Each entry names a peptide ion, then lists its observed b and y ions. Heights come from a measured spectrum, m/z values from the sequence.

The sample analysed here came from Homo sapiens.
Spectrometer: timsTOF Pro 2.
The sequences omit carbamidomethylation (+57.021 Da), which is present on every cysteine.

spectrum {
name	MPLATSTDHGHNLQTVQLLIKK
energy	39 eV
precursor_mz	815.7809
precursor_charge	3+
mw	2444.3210
229.10 0.15 (b2)
342.18 0.73 (b3)
413.22 0.38 (b4)
649.41 0.58 (y11++)
742.52 0.30 (y6)
814.98 0.67 (y14++)
817.38 0.18 (b8)
916.44 0.82 (b17++)
923.02 0.15 (y16++)
966.54 0.74 (y17++)
972.98 0.74 (b18++)
1017.06 1.00 (y18++)
1052.58 0.53 (y19++)
1109.12 0.81 (y20++)
1157.65 0.14 (y21++)
}

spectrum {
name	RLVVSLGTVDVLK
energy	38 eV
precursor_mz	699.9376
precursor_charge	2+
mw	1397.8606
260.20 0.28 (y2)
359.27 0.51 (y3)
468.33 0.75 (b4)
474.29 0.52 (y4)
555.36 0.24 (b5)
573.36 0.28 (y5)
668.45 0.69 (b6)
674.41 0.27 (y6)
725.47 0.40 (b7)
826.51 0.25 (b8)
1040.61 0.85 (b10)
1139.68 0.11 (b11)
1252.76 1.00 (b12)
}

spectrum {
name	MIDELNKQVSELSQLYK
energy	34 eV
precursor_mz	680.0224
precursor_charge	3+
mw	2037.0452
310.18 1.00 (y2)
423.26 0.65 (y3)
489.20 0.15 (b4)
602.29 0.34 (b5)
638.35 0.85 (y5)
661.87 0.75 (y11++)
716.33 0.38 (b6)
718.89 0.77 (y12++)
751.43 0.80 (y6)
775.43 0.17 (y13++)
844.42 0.62 (b7)
880.48 0.85 (y7)
897.47 0.54 (y15++)
967.51 0.88 (y8)
972.48 0.48 (b8)
1066.58 0.17 (y9)
1071.55 0.31 (b9)
1194.64 0.49 (y10)
}